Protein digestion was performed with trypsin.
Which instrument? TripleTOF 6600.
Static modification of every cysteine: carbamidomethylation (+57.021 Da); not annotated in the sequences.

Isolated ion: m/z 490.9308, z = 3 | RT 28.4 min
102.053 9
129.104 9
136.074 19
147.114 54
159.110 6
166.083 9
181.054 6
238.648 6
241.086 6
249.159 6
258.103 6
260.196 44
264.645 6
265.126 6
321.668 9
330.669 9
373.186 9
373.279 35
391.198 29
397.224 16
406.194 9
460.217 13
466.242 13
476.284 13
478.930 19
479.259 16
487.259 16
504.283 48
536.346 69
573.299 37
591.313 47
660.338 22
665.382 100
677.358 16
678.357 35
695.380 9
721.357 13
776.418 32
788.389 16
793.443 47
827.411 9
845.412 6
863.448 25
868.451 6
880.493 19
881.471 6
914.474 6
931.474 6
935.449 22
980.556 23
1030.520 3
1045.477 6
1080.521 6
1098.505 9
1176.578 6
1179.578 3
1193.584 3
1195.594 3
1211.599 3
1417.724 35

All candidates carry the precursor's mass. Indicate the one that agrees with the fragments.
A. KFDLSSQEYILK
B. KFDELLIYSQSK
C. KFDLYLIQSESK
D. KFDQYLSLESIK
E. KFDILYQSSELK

A, i.e. KFDLSSQEYILK. How many b and y ions does each candidate match? 15 for A, 3 for B, 3 for C, 4 for D and 5 for E.

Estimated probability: 99%
Annotation:
y1+	147.114
y2+	260.196
y3+	373.279
y4+	536.346
y5+	665.382
y6+	793.443
y6++	397.224
y7+	880.493
b3+	391.198
b4+	504.283
b5+	591.313
b6+	678.357
b8+	935.449
b9+	1098.505
b10+	1211.599
y1-H2O+	129.104
y6-NH3+	776.418
y7-NH3+	863.448
b3-H2O+	373.186
b4-NH3+	487.259
b5-H2O+	573.299
b6-H2O+	660.338
b6-H2O++	330.669
b7-H2O+	788.389
b9-H2O+	1080.521
b10-H2O+	1193.584
a4+	476.284
immonium Y	136.074